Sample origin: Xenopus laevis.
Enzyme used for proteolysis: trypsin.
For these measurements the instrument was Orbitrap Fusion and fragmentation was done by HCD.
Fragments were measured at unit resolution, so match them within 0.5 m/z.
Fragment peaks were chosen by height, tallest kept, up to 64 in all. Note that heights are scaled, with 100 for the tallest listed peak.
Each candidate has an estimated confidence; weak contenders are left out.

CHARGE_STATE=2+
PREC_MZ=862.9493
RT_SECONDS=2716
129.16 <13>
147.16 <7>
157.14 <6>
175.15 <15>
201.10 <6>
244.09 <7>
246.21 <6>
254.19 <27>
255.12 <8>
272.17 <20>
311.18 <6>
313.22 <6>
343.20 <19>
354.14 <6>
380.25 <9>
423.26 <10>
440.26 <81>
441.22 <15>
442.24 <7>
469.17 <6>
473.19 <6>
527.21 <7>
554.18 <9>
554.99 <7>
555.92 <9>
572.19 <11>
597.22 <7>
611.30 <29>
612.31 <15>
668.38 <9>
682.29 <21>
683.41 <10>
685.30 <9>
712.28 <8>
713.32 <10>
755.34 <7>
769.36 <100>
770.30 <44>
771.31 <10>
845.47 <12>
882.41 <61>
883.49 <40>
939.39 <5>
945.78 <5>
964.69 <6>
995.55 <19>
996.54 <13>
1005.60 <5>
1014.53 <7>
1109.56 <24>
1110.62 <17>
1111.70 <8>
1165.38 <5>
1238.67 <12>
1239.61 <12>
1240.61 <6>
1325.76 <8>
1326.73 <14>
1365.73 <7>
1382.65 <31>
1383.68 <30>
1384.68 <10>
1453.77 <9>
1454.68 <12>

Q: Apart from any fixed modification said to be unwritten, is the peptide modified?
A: None to report.

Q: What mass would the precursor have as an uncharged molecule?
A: 1723.884 Da = 2 × (m/z − 1.00728).

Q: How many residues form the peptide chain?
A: Number of residues: 18.

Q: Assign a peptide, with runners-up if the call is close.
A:
  ASLAGSENLISAGNPPAR	0.99

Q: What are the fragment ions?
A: {"y1-H2O": 157.14, "y1": 175.15, "a3": 244.09, "y2": 246.21, "b3-H2O": 254.19, "b3": 272.17, "y3 or b4": 343.20, "y4-NH3": 423.26, "y4": 440.26, "y4 M+1": 441.22, "b6-H2O": 469.17, "y5": 554.18, "y6": 611.30, "y6 M+1": 612.31, "y7": 682.29, "y7 M+1": 683.41, "b8-H2O": 712.28, "b8-NH3": 713.32, "y8": 769.36, "y8 M+1": 770.30, "y9": 882.41, "y9 M+1": 883.49, "b10-NH3": 939.39, "y10": 995.55, "y10 M+1": 996.54, "y11": 1109.56, "y11 M+1": 1110.62, "y12": 1238.67, "y13": 1325.76, "y14": 1382.65, "y14 M+1": 1383.68, "y15": 1453.77}

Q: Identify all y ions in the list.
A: y1, y2, y4, y5, y6, y7, y8, y9, y10, y11, y12, y13, y14 and y15.

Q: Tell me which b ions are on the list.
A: b3.

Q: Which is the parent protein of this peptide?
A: ADP-ribosylation factor GTPase-activating protein 3 (XELAEV_18019735mg, A0A974HQB7), residues 201 to 218.